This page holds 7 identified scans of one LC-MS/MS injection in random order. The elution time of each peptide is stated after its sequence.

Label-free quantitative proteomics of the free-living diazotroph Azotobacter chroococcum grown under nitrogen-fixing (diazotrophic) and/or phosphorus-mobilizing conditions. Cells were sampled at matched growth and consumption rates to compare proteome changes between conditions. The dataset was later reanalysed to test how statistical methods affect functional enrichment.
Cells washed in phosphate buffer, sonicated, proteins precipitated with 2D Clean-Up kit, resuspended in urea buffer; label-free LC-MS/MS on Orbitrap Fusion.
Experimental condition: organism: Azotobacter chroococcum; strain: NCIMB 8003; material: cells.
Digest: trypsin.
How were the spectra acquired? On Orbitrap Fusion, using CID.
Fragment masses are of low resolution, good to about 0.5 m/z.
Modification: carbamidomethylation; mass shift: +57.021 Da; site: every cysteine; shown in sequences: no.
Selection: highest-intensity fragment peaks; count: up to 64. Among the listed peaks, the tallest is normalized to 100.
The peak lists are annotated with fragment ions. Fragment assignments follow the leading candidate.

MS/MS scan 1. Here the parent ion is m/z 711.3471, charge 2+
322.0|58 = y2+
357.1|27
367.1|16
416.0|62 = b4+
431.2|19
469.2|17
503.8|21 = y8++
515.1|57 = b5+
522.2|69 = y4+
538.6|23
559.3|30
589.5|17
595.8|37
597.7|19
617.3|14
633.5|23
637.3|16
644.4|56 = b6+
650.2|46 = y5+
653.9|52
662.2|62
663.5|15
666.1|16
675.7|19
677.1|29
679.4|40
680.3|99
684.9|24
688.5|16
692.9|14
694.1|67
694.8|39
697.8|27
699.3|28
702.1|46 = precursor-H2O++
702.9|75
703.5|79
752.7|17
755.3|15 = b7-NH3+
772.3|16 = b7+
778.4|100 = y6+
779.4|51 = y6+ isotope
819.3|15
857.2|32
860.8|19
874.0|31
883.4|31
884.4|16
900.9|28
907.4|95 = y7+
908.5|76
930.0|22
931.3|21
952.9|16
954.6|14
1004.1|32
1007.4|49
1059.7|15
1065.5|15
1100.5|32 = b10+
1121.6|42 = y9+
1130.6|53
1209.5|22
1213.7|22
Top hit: VNSDVEQQTVM[+15.9949]R
Confidence: almost certain
Also possible: nothing close
tR = 29.2 min

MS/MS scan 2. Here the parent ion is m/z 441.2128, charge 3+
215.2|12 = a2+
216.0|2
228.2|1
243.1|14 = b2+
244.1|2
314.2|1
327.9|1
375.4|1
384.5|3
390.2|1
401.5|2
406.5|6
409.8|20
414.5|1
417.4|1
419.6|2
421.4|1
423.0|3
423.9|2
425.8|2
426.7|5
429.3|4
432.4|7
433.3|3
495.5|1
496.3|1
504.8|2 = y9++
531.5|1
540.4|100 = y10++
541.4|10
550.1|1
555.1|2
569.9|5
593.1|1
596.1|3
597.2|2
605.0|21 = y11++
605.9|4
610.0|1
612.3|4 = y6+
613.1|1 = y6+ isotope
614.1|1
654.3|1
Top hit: LEAQMHGGGHER
Confidence: almost certain
Also possible: nothing close
tR = 17.6 min

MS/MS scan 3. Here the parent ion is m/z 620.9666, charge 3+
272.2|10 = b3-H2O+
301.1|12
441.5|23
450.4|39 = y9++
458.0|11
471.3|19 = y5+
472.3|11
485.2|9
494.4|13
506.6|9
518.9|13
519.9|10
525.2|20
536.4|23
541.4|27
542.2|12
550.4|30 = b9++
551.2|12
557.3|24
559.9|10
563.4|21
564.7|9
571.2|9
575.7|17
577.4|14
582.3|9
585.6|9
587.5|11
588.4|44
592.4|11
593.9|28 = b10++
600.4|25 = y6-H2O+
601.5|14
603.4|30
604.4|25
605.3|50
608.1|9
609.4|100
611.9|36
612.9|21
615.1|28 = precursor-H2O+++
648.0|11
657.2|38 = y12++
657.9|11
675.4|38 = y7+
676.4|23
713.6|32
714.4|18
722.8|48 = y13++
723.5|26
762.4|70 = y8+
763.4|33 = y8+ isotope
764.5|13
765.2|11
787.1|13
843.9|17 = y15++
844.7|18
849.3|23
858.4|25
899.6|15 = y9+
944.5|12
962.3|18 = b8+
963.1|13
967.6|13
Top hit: SSDKMYYSHSGFPGGIK
Confidence: almost certain
Also possible: nothing close
tR = 38.3 min

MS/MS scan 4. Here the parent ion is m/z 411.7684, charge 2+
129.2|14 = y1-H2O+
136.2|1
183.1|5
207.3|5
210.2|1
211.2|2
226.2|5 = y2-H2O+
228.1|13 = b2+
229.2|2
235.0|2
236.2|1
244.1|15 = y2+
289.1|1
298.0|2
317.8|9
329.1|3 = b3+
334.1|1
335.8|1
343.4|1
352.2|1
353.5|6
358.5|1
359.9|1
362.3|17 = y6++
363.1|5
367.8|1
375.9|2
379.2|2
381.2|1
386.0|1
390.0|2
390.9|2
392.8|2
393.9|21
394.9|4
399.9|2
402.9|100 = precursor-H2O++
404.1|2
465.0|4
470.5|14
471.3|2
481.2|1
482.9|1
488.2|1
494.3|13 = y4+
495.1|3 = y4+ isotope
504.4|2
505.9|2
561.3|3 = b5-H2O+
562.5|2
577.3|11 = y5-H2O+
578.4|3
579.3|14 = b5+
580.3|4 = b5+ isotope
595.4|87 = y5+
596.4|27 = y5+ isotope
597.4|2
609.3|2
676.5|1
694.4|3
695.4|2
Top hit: VKTLHPK
Confidence: almost certain
Also possible: nothing close
tR = 15.2 min

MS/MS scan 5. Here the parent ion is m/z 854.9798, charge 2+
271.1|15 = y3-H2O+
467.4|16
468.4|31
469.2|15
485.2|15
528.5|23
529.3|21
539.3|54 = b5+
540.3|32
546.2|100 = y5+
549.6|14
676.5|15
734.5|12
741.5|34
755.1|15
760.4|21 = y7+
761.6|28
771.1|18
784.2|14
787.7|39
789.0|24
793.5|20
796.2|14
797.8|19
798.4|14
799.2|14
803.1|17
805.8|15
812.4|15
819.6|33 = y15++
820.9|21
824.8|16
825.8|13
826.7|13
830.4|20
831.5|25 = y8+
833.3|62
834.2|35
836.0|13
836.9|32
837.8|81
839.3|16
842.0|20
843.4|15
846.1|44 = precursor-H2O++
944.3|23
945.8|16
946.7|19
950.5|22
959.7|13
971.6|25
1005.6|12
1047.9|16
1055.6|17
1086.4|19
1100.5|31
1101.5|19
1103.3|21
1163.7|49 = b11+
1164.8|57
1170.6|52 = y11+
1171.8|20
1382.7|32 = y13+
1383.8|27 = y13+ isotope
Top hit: AVRPDLLLAVDQEGGR
Confidence: almost certain
Also possible: nothing close
tR = 55.9 min

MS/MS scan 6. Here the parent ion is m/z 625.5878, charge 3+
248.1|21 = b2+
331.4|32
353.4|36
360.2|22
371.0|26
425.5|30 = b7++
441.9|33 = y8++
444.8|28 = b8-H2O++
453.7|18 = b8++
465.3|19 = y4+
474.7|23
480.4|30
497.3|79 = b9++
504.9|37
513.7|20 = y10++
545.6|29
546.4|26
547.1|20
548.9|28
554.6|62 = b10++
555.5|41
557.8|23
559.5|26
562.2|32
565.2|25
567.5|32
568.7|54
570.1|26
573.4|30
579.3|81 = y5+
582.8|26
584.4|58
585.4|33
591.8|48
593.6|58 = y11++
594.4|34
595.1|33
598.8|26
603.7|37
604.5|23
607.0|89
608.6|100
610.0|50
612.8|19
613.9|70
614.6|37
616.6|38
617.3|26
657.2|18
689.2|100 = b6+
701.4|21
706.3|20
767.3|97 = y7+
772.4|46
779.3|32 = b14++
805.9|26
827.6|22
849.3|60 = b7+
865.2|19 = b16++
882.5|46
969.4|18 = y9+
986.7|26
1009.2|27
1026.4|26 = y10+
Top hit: SCREGVCGSDGMNM[+15.9949]NGK
Confidence: almost certain
Also possible: nothing close
tR = 22.0 min

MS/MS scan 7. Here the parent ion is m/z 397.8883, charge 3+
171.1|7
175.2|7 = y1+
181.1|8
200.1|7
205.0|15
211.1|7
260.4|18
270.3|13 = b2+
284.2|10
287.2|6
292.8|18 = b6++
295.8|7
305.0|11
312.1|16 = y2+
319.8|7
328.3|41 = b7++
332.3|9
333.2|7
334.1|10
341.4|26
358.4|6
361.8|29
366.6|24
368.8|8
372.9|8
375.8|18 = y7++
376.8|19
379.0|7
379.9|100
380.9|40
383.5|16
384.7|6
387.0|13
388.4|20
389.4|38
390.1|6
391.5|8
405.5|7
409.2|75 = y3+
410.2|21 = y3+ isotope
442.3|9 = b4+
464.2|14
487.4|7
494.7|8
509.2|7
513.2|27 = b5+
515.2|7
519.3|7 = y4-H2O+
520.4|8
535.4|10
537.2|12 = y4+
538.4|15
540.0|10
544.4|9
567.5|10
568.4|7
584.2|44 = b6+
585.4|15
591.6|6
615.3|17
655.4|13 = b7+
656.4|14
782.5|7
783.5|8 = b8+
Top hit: RLGDAAAQPHR
Confidence: almost certain
Also possible: nothing close
tR = 19.0 min